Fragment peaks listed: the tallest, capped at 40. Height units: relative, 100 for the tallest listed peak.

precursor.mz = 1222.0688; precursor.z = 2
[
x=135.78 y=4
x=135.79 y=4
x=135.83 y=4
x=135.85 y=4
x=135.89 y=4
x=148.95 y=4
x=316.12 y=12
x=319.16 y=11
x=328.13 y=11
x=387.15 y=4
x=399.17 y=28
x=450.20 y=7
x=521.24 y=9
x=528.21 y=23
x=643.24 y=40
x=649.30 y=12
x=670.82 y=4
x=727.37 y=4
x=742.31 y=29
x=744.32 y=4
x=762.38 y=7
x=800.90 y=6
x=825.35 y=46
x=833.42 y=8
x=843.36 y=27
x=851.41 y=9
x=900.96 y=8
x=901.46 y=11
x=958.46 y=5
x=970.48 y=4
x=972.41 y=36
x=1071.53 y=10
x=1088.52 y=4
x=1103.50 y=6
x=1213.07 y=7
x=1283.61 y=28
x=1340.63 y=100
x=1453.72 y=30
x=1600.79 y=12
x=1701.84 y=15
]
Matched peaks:
1340.63 → y13
825.35 → b8-18
643.24 → b6
972.41 → b9-18
1453.72 → y14
742.31 → b7
1283.61 → y12
399.17 → b4
843.36 → b8
528.21 → b5
1701.84 → y16
1600.79 → y15
649.30 → y6
316.12 → internal AED
319.16 → y3
901.46 → y17(2+) isotope
328.13 → b3
1071.53 → y10
521.24 → y5
851.41 → y16(2+)
833.42 → y8
900.96 → y17(2+)
1213.07 → prec-18(2+)
762.38 → y7
450.20 → y4
1103.50 → b10
800.90 → y15(2+)
958.46 → y18(2+)
970.48 → y9
670.82 → y13(2+)
387.15 → internal AAED
727.37 → y14(2+)
Top hit: C(pyrocam)LAAEDVTFIGPDTHAIQAMGDK (prob. 0.70) / anything else (prob. 0.30)
Precursor neutral mass: 2442.123 Da

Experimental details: The sample material stems from Rattus norvegicus. Conditions of this sample: strain: Sprague-Dawley; material: primary hippocampal neurons; extract: streptavidin pull-down of biotinylated proteins. Proteins were subjected to digestion with trypsin. MS/MS fragmentation: HCD.